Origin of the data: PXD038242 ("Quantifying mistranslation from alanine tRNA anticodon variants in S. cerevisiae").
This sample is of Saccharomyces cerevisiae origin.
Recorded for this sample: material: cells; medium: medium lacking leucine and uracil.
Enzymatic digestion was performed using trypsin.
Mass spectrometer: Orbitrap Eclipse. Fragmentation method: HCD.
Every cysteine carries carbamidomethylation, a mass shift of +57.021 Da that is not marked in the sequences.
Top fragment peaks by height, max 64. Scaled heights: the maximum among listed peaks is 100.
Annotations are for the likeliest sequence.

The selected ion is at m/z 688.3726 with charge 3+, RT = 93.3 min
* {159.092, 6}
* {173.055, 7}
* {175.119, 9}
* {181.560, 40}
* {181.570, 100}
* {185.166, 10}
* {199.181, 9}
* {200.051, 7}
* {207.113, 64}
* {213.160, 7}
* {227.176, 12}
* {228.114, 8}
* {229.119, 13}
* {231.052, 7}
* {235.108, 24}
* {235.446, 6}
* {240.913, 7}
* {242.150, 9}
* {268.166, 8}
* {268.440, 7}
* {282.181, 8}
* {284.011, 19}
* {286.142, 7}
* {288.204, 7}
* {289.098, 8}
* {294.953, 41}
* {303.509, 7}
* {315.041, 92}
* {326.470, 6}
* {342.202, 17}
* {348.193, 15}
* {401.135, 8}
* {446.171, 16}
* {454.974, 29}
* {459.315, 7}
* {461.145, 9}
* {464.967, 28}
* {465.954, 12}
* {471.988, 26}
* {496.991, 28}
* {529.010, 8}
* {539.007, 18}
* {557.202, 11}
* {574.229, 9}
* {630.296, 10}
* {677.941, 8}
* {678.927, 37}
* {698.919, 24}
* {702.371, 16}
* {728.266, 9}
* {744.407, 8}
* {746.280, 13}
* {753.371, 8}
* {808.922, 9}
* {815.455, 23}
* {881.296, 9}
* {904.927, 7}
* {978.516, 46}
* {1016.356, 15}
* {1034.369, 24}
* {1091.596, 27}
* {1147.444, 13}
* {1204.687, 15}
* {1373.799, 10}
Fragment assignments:
- 175.119: y1
- 288.204: y2
- 702.371: y5
- 815.455: y6
- 978.516: y7
- 1091.596: y8
- 1204.687: y9
- 744.407: y12^2
- 808.922: y13^2
- 235.108: b2
- 348.193: b3
- 207.113: a2
- 282.181: internal-PAL
- 342.202: internal-LVE
Best candidate: SFLVEDPALLYLYNHLR
Match probability: 0.99
PTMs: none | Elemental formula: C98H147N23O26 | Theoretical neutral mass: 2062.0888 Da | Matched intensity: 26% | Protein's organism: Saccharomyces cerevisiae | Observed mass: 2062.096 Da